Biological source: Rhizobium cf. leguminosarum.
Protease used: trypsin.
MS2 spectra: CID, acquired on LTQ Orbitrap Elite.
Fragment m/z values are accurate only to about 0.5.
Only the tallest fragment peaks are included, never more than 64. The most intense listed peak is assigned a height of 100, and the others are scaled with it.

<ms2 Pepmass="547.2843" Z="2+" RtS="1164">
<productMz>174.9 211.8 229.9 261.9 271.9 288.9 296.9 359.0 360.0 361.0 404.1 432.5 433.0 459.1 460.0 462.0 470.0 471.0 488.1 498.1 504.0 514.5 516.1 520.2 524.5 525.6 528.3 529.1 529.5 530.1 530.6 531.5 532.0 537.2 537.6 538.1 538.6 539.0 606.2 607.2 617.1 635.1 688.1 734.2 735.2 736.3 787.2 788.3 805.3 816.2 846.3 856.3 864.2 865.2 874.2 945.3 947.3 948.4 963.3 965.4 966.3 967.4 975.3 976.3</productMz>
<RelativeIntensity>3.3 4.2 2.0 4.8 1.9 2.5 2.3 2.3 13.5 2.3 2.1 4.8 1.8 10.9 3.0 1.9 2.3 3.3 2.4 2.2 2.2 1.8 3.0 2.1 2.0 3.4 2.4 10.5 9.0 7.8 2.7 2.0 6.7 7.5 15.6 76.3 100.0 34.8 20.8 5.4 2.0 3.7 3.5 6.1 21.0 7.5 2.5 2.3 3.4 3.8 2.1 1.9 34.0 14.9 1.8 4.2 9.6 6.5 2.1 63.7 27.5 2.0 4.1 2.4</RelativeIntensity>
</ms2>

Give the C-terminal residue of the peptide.
The residue is arginine (R).

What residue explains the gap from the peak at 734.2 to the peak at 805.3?
Delta = 71.1; match: alanine (A) (residue mass 71.0).

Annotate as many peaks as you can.
| m/z | ion |
|---|---|
| 174.9 | y1+ |
| 288.9 | y2+ |
| 359.0 | b3+ |
| 360.0 | y3+ |
| 361.0 | y3+ isotope |
| 432.5 | y7++ |
| 459.1 | y4+ |
| 460.0 | y4+ isotope |
| 471.0 | b4-NH3+ |
| 488.1 | b4+ |
| 538.6 | precursor-H2O++ |
| 606.2 | y5+ |
| 617.1 | b5-H2O+ |
| 635.1 | b5+ |
| 734.2 | b6+ |
| 735.2 | y6+ |
| 736.3 | y6+ isotope |
| 787.2 | b7-H2O+ |
| 805.3 | b7+ |
| 846.3 | y7-H2O+ |
| 864.2 | y7+ |
| 865.2 | y7+ isotope |
| 947.3 | y8-H2O+ |
| 965.4 | y8+ |
| 966.3 | y8+ isotope |

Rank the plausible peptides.
1. KTEEFVANR (confidence 0.99)

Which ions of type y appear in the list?
y1, y2, y3, y4, y5, y6, y7 and y8.

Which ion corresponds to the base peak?
The signal at m/z 538.6 is annotated precursor-H2O++: the whole peptide after loss of water.

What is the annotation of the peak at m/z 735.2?
Peak m/z 735.2 -> y6+: the last 6 residues (EFVANR), charge 1+.

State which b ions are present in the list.
b3, b4, b5, b6 and b7.